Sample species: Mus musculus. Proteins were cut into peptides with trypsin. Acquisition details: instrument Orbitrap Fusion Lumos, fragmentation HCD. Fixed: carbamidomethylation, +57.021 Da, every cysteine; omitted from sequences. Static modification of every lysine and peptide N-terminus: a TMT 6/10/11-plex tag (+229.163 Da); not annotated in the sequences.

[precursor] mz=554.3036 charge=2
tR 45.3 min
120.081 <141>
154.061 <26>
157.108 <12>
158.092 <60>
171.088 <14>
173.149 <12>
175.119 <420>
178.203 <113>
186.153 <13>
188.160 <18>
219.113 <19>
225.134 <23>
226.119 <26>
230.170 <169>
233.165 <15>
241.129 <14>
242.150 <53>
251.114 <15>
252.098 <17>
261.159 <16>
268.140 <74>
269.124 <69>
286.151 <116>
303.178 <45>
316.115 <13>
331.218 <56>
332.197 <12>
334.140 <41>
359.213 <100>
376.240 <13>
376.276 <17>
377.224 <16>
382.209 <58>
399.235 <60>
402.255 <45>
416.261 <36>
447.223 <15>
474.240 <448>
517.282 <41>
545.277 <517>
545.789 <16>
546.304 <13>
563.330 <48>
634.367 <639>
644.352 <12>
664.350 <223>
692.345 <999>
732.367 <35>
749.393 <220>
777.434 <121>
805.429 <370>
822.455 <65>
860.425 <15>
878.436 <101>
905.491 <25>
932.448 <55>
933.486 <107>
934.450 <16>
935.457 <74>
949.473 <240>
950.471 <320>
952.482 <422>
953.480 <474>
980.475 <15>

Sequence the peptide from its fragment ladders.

Precursor (2+) at m/z 554.3036: neutral mass 1106.593 Da.

Here is the y series, read from the C-terminus and starting from water plus a proton (19.018):
y1 175.119: +156.101 = R
y2 303.178: +128.059 = Q
y3 416.261: +113.083 = L/I
y4 563.330: +147.069 = F
y5 634.367: +71.037 = A
y6 749.393: +115.026 = D
From the last y ion to the whole peptide (MH+): 358.21 = E with the terminal +229.16

Reading the b ions from the N-terminus, with a proton (1.007) as the start:
b1 359.213: +358.206 = E with the terminal +229.16
b2 474.240: +115.027 = D
b3 545.277: +71.037 = A
b4 692.345: +147.068 = F
b5 805.429: +113.084 = L/I
b6 933.486: +128.057 = Q
Final b -> MH+ less water: 156.10 = R

The matched sequence, EDAFLQR, has a theoretical mass of 1106.592 Da. The steps do not tell L from I, so the letters chosen there are not shown by the ladders.

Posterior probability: 99%
Assignments: 120.08 (imm(F)), 157.11 (y1-H2O), 158.09 (y1-NH3), 175.12 (y1), 219.11 (int. AF), 230.17 (cleaved tag), 233.17 (int. FL-CO), 242.15 (int. LQ), 261.16 (int. FL), 286.15 (y2-NH3), 303.18 (y2), 331.22 (a1), 332.20 (int. AFL), 334.14 (int. DAF), 359.21 (b1), 399.24 (y3-NH3), 416.26 (y3), 447.22 (int. DAFL), 474.24 (b2), 517.28 (a3), 545.28 (b3), 545.79 (parent-NH3^2), 546.30 (y4-NH3), 563.33 (y4), 634.37 (y5), 664.35 (a4), 692.35 (b4), 732.37 (y6-NH3), 749.39 (y6), 777.43 (a5), 805.43 (b5), 905.49 (a6), 933.49 (b6)